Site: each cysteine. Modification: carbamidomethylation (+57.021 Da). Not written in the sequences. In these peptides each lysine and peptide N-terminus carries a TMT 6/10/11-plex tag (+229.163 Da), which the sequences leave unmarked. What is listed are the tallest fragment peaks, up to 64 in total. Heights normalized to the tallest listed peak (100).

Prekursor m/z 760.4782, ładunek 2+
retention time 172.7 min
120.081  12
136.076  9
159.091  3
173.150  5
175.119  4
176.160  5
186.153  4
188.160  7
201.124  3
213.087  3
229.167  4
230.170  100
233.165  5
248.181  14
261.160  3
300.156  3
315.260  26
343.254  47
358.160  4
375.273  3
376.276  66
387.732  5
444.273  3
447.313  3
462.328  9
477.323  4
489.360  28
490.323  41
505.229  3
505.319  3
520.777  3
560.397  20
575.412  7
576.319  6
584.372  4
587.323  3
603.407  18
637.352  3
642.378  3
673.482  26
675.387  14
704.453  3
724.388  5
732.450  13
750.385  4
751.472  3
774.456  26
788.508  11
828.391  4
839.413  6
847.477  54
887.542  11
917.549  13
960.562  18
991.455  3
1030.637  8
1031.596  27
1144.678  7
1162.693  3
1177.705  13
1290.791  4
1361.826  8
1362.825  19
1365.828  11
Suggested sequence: LFIEDLAIK (0.99)
Elemental formula: C67[13C]8H124N12[15N]2O18
Monoisotopic mass: 1518.9427 Da
Error: -0.6 ppm
Share of listed intensity explained: 73%
Cleavages seen: 8 of 8
Protein's organism: Homo sapiens
Measured neutral mass: 1518.942 Da
Stretches of unproven order: none
Interpreted peaks:
120.081  12 <imm(F)>
136.076  9 <n/a>
159.091  3 <n/a>
173.150  5 <n/a>
175.119  4 <n/a>
176.160  5 <n/a>
186.153  4 <n/a>
188.160  7 <n/a>
201.124  3 <n/a>
213.087  3 <n/a>
229.167  4 <n/a>
230.170  100 <cleaved tag>
233.165  5 <internal FI-28>
248.181  14 <n/a>
261.160  3 <internal FI>
300.156  3 <internal DLA>
315.260  26 <a1>
343.254  47 <b1>
358.160  4 <internal IED>
375.273  3 <n/a>
376.276  66 <y1>
387.732  5 <n/a>
444.273  3 <n/a>
447.313  3 <n/a>
462.328  9 <a2>
477.323  4 <n/a>
489.360  28 <y2>
490.323  41 <b2>
505.229  3 <internal FIED>
505.319  3 <n/a>
520.777  3 <n/a>
560.397  20 <y3>
575.412  7 <a3>
576.319  6 <n/a>
584.372  4 <n/a>
587.323  3 <n/a>
603.407  18 <b3>
637.352  3 <n/a>
642.378  3 <n/a>
673.482  26 <y4>
675.387  14 <n/a>
704.453  3 <a4>
724.388  5 <n/a>
732.450  13 <b4>
750.385  4 <n/a>
751.472  3 <precursor-18^2>
774.456  26 <n/a>
788.508  11 <y5>
828.391  4 <n/a>
839.413  6 <n/a>
847.477  54 <b5>
887.542  11 <n/a>
917.549  13 <y6>
960.562  18 <b6>
991.455  3 <n/a>
1030.637  8 <y7>
1031.596  27 <b7>
1144.678  7 <b8>
1162.693  3 <n/a>
1177.705  13 <y8>
1290.791  4 <n/a>
1361.826  8 <n/a>
1362.825  19 <n/a>
1365.828  11 <n/a>

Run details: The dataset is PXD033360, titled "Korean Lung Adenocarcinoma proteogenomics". Origin (species): Homo sapiens. Experimental condition: material: lung tissue; clinical group: never-smoker lung adenocarcinoma without EGFR or ALK alteration; extract: tryptic peptides, high-pH reversed-phase fraction, global proteome; fraction: 18. Peptides were generated by digestion with trypsin. The instrument was Q Exactive, and the fragmentation method was HCD.